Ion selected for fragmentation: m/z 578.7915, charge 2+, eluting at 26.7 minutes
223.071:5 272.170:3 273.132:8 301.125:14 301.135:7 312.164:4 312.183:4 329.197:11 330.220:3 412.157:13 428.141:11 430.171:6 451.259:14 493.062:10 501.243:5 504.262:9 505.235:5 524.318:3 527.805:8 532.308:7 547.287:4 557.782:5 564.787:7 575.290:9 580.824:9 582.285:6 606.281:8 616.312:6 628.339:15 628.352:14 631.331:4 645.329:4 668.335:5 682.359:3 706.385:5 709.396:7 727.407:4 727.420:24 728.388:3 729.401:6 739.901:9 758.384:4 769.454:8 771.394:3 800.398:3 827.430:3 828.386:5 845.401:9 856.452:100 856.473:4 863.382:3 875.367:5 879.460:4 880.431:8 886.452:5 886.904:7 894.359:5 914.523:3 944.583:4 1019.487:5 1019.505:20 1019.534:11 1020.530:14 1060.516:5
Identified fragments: 272.170 = y2; 329.197 = y3; 628.339 = y6; 727.407 = y7; 856.452 = y8; 1019.505 = y9; 301.125 = b2; 430.171 = b3; 828.386 = b7; 312.164 = y3-NH3; 709.396 = y7-H2O; 412.157 = b3-H2O; 273.132 = a2
Best match: HYEVGIEGPR
Certainty: confident, 99%
Molecular formula: C51H77N15O16 | Precursor mass error: +1.0 ppm | Matched intensity: 39% | Bonds covered: 6 of 9 | Protein's organism: Candidatus Lokiarchaeum

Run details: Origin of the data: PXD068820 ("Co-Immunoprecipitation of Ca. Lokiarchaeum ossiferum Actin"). The sample was sourced from Candidatus Lokiarchaeum ossiferum. Conditions of this sample: material: formaldehyde-crosslinked cell lysate; treatment: anti-Lokiactin antibody pull-down; extract: immunoprecipitation, on-bead digest. The enzyme used for digestion was trypsin. The experiment used timsTOF HT as its mass spectrometer.